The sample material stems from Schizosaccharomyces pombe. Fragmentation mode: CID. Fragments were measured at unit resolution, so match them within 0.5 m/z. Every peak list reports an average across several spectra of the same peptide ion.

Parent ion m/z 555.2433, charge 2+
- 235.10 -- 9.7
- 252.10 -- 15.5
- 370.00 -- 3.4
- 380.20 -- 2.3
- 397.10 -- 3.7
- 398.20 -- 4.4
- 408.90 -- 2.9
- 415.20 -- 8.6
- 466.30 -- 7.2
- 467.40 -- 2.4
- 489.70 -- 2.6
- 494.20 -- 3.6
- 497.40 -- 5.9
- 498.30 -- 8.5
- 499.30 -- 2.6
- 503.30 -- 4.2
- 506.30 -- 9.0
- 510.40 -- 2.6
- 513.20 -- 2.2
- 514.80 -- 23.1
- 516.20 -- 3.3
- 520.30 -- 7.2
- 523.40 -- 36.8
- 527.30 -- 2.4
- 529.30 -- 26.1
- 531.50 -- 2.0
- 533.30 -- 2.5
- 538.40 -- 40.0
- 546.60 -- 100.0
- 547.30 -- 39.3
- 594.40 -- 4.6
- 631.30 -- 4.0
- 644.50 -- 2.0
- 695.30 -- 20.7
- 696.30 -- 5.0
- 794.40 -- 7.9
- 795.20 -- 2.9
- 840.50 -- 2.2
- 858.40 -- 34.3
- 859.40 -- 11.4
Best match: NHYTQGSM[Oxidation]R
Assignment confidence: confident, 99%
Lower-ranked matches: n/a
PTMs: oxidation on M8 | Share of listed intensity explained: 50% | Bonds covered: 4 of 8 | Source protein: Non-classical export protein 2 homolog (fhn1, O74333) | Stretches of unproven order: N1-H2, G6-R9
Peak assignments:
466.30: y_4
594.40: y_5 +Q
695.30: y_6 +T
858.40: y_7 +Y
252.10: b_2 +NH
415.20: b_3 +Y
516.20: b_4 +T
235.10: b_2-NH3
397.10: b_3-H2O
398.20: b_3-NH3
498.30: y_8^2+ or b_4-H2O
546.60: precursor-H2O^2+
467.40: y_4 isotope
696.30: y_6 isotope
859.40: y_7 isotope